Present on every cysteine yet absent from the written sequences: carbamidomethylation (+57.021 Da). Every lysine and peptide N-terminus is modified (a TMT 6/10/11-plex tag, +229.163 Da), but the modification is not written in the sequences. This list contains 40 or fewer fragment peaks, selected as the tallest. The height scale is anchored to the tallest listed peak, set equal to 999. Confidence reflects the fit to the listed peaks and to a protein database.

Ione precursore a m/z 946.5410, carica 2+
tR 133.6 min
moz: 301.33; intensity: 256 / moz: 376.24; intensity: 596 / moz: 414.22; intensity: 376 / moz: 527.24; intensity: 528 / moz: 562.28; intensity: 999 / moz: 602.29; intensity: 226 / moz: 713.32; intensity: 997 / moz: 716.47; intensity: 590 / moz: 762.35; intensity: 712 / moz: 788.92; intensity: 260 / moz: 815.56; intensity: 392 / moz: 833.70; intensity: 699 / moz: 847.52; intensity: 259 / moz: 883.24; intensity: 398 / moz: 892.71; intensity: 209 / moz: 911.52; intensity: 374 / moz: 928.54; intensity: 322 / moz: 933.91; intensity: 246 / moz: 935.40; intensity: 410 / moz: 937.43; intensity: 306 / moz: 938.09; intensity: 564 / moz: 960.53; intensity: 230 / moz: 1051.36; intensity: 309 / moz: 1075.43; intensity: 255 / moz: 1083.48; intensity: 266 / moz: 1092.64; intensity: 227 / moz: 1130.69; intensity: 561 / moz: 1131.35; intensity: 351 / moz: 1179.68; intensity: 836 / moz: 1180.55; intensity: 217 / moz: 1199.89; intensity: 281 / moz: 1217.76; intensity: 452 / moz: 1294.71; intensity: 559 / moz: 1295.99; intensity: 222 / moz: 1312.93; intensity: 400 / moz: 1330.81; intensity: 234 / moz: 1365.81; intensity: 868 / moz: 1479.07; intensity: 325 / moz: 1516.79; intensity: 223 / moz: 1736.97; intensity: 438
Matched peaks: y1 +K 376.24, y2 +W 562.28, y4 +SL 762.35, y5 +A 833.70, y7 +CV 1092.64, y8 +S 1179.68, y9 +D 1294.71, y10 +A 1365.81, y11 +I 1479.07, b1 +A 301.33, b2 +L 414.22, b3 +I 527.24, b5 +AD 713.32, b7 +SC 960.53, b9 +VA 1130.69, b10 +S 1217.76, b11 +L 1330.81, b12 +W 1516.79, b10-H2O 1199.89, precursor-H2O 2+ 937.43, y8 M+1 1180.55
Proposed peptide: ALIADSCVASLWK
Certainty: 0.99
Elemental formula: C80[13C]8H144N18[15N]2O23S; Monoisotopic mass: 1891.0643 Da; Protein: HECT E3 ubiquitin ligase (PAPYR_11101, A0ABQ8U8Q8); Species: Paratrimastix pyriformis; Residues whose order the peaks leave open: none

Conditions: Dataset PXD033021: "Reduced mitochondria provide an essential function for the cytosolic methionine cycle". Organism: Paratrimastix pyriformis. Protease for the digest: trypsin. The fragmentation method was CID, and the measurements were made on Orbitrap Fusion. Fragment masses are of low resolution, good to about 0.5 m/z.